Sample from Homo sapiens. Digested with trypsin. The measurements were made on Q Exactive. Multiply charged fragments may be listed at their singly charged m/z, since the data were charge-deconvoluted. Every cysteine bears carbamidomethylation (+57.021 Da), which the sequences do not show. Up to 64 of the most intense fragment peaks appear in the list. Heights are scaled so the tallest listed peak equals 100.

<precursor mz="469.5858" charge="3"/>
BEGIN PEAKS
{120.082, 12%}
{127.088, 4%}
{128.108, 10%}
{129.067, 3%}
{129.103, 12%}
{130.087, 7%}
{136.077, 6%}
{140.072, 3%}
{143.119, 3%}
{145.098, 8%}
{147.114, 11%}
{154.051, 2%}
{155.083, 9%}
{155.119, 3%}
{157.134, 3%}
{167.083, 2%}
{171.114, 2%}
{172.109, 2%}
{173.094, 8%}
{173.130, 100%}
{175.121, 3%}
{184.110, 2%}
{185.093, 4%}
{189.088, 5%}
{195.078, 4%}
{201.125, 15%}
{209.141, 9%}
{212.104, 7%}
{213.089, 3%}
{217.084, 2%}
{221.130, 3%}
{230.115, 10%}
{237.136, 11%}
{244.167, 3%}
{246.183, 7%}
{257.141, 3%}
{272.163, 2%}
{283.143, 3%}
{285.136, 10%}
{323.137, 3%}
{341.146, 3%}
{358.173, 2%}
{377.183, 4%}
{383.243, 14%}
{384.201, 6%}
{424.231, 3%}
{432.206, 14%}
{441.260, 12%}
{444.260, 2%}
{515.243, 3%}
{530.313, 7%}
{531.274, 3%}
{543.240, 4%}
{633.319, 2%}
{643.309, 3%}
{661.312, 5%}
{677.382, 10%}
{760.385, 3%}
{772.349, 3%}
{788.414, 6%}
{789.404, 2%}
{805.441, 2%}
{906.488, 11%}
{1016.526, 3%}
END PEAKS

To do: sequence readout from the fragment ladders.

For precursor m/z 469.5858 and charge 3+: neutral mass 1405.736 Da.

y series from the C-terminal end, starting value H2O + H+ (19.018):
y1 147.114: +128.096 = K
y2 246.183: +99.069 = V
y3 383.243: +137.060 = H
y4 530.313: +147.070 = F
y5 677.382: +147.069 = F
y6 805.441: +128.059 = Q
y7 906.488: +101.047 = T
End of the y ladder to MH+: 500.25 = a gap, left open

The b-ion series, read from the N-terminus, with a start of 1.007 (one proton):
b2 201.125: +200.118 = perhaps L/I + S, or T + V (order unknown)
b3 272.163: +71.038 = A

The complement of y 906.488 lies 229.10 from b 272.163: perhaps Q + T (order unknown)

That gives [200.118 Da]A[229.10 Da]TQFFHVK; these steps do not settle the rest.

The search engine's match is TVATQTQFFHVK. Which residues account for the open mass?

200.118: TV, 200.116 by calculation
229.10: TQ, 229.106 by calculation
Peptide mass: 1405.735 Da (calculated).

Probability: 99%
Fragment matches: 120.082 = Imm-F, 129.103 = y1-H2O, 130.087 = y1-NH3, 143.119 = int VA-CO, 145.098 = int AT-CO, 147.114 = y1, 155.083 = int AT-H2O, 171.114 = int VA, 173.094 = int AT, 173.130 = a2, 201.125 = b2, 209.141 = int HV-CO, 212.104 = int TQ-H2O, 230.115 = int TQ, 237.136 = int HV, 244.167 = a3, 246.183 = y2, 257.141 = int FH-CO, 272.163 = b3, 285.136 = int FH, 358.173 = int QTQ, 377.183 = int TQF, 383.243 = y3, 432.206 = int FFH, 530.313 = y4, 531.274 = int FFHV, 677.382 = y5, 788.414 = y6-NH3, 805.441 = y6, 906.488 = y7